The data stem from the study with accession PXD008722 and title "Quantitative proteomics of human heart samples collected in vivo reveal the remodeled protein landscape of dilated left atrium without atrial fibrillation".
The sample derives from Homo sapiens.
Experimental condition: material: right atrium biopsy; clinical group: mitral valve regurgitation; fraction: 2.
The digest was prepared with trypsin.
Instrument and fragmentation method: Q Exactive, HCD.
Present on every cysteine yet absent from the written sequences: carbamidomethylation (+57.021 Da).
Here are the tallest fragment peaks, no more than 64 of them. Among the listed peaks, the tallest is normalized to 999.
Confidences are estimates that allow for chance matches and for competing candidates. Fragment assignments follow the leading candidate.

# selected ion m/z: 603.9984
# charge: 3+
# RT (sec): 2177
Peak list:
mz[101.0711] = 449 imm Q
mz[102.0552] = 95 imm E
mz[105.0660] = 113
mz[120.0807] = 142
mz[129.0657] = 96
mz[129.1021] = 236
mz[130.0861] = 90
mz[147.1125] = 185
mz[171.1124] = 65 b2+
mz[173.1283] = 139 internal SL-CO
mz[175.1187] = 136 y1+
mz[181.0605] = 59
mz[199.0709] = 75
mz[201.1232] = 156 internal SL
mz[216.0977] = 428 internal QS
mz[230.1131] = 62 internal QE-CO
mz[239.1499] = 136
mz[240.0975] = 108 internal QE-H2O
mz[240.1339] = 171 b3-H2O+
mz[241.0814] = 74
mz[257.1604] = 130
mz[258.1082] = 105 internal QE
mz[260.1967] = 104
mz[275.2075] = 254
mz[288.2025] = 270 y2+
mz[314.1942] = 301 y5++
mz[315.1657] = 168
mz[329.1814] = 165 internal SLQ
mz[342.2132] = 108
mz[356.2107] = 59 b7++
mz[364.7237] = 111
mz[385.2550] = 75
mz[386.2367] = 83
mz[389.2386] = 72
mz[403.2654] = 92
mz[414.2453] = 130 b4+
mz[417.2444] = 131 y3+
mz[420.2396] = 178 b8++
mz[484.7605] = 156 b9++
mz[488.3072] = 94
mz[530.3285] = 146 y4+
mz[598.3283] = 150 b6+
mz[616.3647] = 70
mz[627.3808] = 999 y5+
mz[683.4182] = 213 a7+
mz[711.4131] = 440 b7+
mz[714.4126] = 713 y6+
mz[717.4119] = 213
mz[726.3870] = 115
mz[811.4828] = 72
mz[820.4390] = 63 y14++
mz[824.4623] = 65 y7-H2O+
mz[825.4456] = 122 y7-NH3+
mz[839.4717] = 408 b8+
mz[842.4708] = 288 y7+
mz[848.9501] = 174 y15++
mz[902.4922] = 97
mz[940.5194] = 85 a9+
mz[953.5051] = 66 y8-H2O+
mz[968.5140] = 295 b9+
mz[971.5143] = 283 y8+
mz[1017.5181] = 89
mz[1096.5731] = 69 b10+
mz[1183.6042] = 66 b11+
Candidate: LGSRPSLQEQSPLELR
ID confidence: 0.99
Theoretical neutral mass: 1808.9745 Da
Cleavages seen: 13 of 15
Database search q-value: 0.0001
Protein: Xin actin-binding repeat-containing protein 1 (XIRP1, Q702N8)
Location: 203-218
Species: Homo sapiens
Residues the ladder does not order: S3-R4, P5-S6